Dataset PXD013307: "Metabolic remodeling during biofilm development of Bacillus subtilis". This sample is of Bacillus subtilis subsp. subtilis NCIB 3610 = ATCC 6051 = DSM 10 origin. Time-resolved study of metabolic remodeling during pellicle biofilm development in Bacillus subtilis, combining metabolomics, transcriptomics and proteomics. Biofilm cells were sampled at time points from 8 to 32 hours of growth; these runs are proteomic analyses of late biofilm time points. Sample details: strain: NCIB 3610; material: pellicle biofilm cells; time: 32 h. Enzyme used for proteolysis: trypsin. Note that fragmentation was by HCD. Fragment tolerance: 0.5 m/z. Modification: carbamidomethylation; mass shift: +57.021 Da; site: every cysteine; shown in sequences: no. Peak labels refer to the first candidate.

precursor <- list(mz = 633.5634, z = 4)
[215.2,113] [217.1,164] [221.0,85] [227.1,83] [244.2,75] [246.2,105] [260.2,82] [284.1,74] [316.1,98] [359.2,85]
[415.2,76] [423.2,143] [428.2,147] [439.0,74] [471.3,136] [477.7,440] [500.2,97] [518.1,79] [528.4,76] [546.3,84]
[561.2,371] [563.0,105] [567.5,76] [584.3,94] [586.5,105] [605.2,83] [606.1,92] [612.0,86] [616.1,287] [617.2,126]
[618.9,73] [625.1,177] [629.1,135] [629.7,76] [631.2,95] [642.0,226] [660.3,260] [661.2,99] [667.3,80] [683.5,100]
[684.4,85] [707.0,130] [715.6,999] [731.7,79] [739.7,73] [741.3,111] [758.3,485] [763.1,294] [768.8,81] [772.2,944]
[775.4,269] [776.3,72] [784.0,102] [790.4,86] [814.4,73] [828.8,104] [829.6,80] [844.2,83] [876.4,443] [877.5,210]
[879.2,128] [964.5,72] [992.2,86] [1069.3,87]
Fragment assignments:
221.0 → b2
246.2 → y2
359.2 → y3
423.2 → b4
439.0 → y8++
561.2 → y5
631.2 → b6-NH3
642.0 → b11++
660.3 → y6
661.2 → y6 isotope
715.6 → b12++
772.2 → b13++
775.4 → y7
776.3 → y7 isotope
828.8 → b14++
876.4 → y8
877.5 → y8 isotope
Sequence: YGSDKPDTRFDM(ox)LLTDVSDIVK (near certain)
PTMs: oxidation on M12 | Backbone bonds with an ion: 11 of 21 | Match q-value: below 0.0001 | Precursor neutral mass: 2530.224 Da | Order not shown by the fragments: Y1-G2, S3-D4, K5-D11, S18-D19, V21-K22